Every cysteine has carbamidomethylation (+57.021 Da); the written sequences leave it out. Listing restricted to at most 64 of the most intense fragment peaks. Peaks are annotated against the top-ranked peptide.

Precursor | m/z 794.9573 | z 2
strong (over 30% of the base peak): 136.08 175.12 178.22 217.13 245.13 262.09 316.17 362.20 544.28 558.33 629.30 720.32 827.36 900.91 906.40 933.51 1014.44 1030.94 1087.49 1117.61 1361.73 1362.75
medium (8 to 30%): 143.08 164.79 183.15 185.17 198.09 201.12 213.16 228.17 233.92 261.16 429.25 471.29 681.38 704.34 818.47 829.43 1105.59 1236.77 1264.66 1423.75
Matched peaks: 261.16: y2 +NK, 362.20: y3 +T, 558.33: y5 +PV, 818.47: y7 +IF, 933.51: y8 +D, 1117.61: y10 +AI, 1361.73: y12 +PF, 681.38: y12²⁺, 228.17: b2 +VK, 316.17: internal-PFA, 429.25: internal-PFAI, 544.28: internal-PFAID
Sequence: VKPFAIDIFPVTNK
Chance of being right: 0.99
Modified residues: none
Elemental formula: C77H121N17O19
Theoretical neutral mass: 1587.9025 Da
Precursor mass error: -1.5 ppm
Matched intensity: 36%
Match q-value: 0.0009
Protein: Inactive C-alpha-formylglycine-generating enzyme 2 (SUMF2, Q8NBJ7)
Location: 59-72
Neutral mass: 1587.900 Da

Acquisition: This sample is of Homo sapiens origin. The sample: material: retinal pigment epithelium, organelle-enriched fraction; clinical group: early AMD (Minnesota Grading System stage 2). The proteins underwent trypsin digestion. The instrument was Orbitrap Fusion Lumos.